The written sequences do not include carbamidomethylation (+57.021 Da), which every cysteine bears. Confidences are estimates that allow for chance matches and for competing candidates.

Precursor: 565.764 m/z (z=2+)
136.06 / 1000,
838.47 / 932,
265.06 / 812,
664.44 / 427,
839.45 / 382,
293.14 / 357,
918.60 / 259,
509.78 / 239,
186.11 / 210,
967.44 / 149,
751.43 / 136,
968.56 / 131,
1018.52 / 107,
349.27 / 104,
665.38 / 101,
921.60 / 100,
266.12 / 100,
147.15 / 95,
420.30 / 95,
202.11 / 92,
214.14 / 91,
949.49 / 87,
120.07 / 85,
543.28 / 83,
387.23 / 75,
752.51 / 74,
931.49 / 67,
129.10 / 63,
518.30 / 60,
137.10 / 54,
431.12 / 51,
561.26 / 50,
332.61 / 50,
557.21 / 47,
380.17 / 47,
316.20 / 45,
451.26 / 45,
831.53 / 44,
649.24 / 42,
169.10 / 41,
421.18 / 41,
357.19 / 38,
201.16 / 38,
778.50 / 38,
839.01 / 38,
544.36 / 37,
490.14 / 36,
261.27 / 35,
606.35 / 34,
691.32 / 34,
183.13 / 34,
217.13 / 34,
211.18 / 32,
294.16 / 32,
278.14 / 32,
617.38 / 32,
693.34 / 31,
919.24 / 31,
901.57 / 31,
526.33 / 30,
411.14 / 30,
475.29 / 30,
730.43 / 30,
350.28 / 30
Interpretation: YESSPFAAMK
Confidence: 99%
Modifications: none
Molecular formula: C51H75N11O16S
Backbone bonds with an ion: 8 of 9
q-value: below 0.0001
From protein: Small ribosomal subunit protein uS11 (rps11, A9A3T4)
Residues: 24-33
Stretches of unproven order: P5-F6
What each peak is:
120.07  immonium F
129.10  y1-H2O
147.15  y1
261.27  y2-NH3
265.06  a2
278.14  y2
293.14  b2
349.27  y3
350.28  y3 13C
380.17  b3
420.30  y4
664.44  y6
665.38  y6 13C
693.34  b6-H2O
751.43  y7
752.51  y7 13C
838.47  y8
949.49  y9-H2O
967.44  y9

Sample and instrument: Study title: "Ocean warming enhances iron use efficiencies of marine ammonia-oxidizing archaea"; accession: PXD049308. Species: Nitrosopumilus maritimus SCM1. Sample details: strain: SCM1; material: whole cells; medium: trace metal clean medium with 1 mM ammonia. Digestion: trypsin. Instrument = Orbitrap Fusion. Fragment masses are of low resolution, good to about 0.5 m/z.